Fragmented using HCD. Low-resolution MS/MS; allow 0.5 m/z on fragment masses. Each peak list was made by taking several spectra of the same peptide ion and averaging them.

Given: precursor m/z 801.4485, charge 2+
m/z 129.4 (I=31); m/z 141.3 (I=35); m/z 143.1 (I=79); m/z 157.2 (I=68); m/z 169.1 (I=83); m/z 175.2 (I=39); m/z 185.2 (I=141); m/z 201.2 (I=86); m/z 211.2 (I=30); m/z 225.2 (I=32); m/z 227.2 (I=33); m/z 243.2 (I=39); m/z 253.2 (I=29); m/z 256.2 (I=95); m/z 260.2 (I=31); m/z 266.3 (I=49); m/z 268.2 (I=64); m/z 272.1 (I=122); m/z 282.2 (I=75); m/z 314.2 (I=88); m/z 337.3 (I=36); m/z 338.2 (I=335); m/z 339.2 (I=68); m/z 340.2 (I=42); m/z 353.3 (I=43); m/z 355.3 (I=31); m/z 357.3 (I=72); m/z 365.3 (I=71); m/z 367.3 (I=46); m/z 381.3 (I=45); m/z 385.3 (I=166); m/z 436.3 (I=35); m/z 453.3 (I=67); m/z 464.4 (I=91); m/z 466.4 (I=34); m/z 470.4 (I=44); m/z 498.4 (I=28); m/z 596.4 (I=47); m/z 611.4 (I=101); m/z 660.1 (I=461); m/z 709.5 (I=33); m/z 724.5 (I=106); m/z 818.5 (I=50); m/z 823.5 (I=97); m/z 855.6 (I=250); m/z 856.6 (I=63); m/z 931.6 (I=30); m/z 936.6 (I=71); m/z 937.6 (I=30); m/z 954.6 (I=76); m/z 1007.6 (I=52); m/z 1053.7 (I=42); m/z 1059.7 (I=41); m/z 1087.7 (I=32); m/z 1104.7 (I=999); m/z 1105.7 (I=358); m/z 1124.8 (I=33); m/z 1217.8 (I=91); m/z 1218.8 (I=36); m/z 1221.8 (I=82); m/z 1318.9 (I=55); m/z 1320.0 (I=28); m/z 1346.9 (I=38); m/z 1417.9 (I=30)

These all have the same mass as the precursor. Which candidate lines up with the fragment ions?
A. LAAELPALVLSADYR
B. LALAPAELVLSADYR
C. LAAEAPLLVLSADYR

A, that is, LAAELPALVLSADYR. Count of matched b and y ions: 17 for A, 11 for B and 14 for C.

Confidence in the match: high, 99%
Ions assigned:
y10	1104.7
y10 M+1	1105.7
y2	338.2
b4	385.3
b2	185.2
y6	724.5
y5	611.4
y7	823.5
b3	256.2
y11	1217.8
a4	357.3
y8	936.6
y3	453.3
y9	1007.6
b4-H2O	367.3
a5	470.4
y1	175.2
y12	1346.9
y11 M+1	1218.8
y3-NH3	436.3
y13 2+	709.5
y10-NH3	1087.7
y8 M+1	937.6
y13	1417.9
b5	498.4